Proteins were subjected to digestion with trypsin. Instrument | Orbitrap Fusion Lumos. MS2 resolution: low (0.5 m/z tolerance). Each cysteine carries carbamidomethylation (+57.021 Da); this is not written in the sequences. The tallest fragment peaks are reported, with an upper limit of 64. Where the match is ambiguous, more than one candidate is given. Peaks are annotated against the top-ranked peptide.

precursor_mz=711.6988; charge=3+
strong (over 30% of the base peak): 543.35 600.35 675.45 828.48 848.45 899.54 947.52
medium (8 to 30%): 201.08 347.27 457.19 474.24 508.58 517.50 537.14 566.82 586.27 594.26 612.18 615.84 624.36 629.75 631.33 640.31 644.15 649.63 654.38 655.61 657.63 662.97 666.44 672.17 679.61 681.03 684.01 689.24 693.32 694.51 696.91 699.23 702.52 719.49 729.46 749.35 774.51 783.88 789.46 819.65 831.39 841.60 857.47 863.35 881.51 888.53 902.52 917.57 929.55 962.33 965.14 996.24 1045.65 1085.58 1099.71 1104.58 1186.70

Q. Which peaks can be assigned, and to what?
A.
347.27 y3
543.35 y5
600.35 y6
828.48 y8
899.54 y9
1099.71 y11
1186.70 y12
774.51 y15^2
201.08 b2
457.19 b4
586.27 b5
749.35 b6
848.45 b7
947.52 b8
881.51 y9-H2O
831.39 b7-NH3

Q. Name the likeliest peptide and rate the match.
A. AEQQEYVVSSIADIGPVTAR (confidence 99%)